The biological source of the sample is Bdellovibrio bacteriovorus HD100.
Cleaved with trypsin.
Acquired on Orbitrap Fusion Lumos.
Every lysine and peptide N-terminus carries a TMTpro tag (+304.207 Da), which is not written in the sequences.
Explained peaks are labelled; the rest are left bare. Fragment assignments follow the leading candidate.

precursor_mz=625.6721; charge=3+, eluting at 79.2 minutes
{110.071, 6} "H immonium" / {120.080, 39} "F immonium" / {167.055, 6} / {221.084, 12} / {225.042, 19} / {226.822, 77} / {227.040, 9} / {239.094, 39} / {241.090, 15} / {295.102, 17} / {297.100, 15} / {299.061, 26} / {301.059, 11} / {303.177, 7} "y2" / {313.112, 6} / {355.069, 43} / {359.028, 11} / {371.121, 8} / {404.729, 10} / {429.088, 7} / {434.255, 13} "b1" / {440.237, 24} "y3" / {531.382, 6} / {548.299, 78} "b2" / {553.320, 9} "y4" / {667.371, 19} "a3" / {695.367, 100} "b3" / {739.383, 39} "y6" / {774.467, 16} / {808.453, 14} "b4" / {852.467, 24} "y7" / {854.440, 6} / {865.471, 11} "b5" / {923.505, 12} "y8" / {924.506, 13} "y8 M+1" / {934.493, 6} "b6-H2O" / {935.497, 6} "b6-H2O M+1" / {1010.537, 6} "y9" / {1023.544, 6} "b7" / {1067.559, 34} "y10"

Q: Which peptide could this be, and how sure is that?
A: ENFLGSALDAIHQR
Probability correct: 99%

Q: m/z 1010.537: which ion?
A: The peak at m/z 1010.537 is assigned to y9, which represents the last 9 residues (SALDAIHQR), charge 1+.

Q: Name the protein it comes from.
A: Tyrosine specific protein phosphatase (Bd0771, Q6MPS3), residues 208 to 221.